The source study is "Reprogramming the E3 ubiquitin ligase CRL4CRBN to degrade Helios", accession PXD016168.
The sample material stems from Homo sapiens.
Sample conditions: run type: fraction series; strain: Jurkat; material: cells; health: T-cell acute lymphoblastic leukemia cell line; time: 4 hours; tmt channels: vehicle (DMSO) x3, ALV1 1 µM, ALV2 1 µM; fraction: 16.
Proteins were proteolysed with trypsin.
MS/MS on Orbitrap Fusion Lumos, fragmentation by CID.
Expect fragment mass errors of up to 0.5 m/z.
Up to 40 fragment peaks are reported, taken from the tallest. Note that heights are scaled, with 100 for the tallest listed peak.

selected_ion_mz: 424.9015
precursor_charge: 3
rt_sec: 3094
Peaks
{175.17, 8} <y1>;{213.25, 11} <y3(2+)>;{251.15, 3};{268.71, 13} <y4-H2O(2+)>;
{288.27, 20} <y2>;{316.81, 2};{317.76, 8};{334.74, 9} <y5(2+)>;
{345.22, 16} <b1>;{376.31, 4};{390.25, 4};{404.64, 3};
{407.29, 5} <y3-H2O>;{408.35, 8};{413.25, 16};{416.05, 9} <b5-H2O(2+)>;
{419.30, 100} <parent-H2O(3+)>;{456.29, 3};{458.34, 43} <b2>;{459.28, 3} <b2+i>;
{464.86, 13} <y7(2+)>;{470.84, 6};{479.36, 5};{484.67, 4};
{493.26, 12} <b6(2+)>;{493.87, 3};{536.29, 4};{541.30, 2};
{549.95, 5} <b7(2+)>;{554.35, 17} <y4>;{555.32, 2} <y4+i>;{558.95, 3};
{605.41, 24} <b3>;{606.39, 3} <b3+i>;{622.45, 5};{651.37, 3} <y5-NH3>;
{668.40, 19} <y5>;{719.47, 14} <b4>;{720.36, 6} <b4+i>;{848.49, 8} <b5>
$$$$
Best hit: (+229.16)-DIFNEHLR
Reliability: almost certain, 99%
Competing matches: none close
PTMs: a TMT 6/10/11-plex tag on the N-terminus
Molecular formula: C54[13C]4H90N15[15N]O16
Calculated mass: 1271.6825 Da
Error: +0.1 ppm
Share of listed intensity explained: 81%
Bond coverage: 7 of 7
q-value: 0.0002
Protein: Histone-lysine N-methyltransferase 2D (KMT2D, O14686)
Location: 3064-3071
Taxon: Homo sapiens
Residues the ladder does not order: none